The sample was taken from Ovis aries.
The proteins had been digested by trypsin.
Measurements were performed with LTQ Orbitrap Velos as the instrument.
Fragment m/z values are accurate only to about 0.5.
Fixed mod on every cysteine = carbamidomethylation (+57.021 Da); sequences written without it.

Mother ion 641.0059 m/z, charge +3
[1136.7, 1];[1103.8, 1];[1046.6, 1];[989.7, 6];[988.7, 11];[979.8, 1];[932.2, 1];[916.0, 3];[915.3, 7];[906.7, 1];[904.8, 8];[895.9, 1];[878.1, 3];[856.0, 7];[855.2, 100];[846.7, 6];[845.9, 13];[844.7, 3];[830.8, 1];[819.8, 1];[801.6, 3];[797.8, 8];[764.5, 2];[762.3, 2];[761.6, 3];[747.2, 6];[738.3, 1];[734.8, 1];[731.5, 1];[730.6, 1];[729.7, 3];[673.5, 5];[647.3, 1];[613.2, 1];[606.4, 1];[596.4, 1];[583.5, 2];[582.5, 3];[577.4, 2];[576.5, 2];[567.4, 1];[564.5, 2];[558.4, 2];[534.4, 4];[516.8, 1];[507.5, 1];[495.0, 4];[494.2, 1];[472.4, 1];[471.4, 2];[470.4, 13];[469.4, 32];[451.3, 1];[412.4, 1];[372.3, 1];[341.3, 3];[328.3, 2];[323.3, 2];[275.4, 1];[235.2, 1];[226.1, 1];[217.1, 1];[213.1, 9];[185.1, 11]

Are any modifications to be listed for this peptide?
No, nothing to report.

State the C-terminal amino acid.
Residue: lysine (K).

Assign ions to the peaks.
855.2: y14^2
845.9: y14-H2O^2
988.7: y8
185.1: a2
213.1: b2
904.8: y15^2
797.8: y13^2
989.7: y8 M+1
747.2: y12^2
673.5: y11^2
534.4: y4
495.0: y8^2
761.6: y6
844.7: b14^2

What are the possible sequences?
LVDTFLEDVKNLYHSK
Probability: 99%

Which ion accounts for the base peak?
mz=855.2; ion=y14^2; description=the last 14 residues (DTFLEDVKNLYHSK), charge 2+